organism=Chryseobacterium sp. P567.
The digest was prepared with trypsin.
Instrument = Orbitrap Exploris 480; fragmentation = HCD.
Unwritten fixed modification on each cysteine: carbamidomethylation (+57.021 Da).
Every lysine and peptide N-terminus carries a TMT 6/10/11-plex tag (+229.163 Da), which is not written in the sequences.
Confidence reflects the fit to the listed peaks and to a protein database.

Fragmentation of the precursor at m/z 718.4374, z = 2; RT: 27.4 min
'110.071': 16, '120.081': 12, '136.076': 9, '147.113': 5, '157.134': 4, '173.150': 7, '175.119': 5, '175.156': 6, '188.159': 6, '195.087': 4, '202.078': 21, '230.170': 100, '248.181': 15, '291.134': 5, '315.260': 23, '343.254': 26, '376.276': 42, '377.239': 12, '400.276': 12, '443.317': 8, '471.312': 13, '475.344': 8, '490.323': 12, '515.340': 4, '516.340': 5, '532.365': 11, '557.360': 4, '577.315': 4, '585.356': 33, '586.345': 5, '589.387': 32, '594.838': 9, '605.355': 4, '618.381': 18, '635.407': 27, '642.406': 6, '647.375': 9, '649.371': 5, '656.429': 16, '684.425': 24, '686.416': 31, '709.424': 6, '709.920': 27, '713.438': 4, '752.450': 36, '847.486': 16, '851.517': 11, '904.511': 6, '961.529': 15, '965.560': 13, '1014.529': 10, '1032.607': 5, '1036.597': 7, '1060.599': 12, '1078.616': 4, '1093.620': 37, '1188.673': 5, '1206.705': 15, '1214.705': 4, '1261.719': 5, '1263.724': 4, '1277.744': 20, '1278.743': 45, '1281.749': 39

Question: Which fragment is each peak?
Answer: y1 at 376.276, y2 at 475.344, y3 at 532.365, y4 at 589.387, y5 at 752.450, y6 at 851.517, y7 at 965.560, y8 at 1036.597, y9 at 1093.620, b1 at 343.254, b2 at 400.276, b3 at 471.312, b4 at 585.356, b5 at 684.425, b6 at 847.486, b7 at 904.511, b8 at 961.529, b9 at 1060.599, y3-17 at 515.340, a1 at 315.260, a3 at 443.317, a4 at 557.360, a5 at 656.429, a9 at 1032.607, prec-17^2 at 709.920, Imm-Y at 136.076, cleaved tag at 230.170

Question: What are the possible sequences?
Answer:
1. IGANVYGGVK, confident, 99%

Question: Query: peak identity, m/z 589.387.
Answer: Peak m/z 589.387 -> y4: the last 4 residues (GGVK), charge 1+.

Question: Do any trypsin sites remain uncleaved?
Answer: The peptide contains none.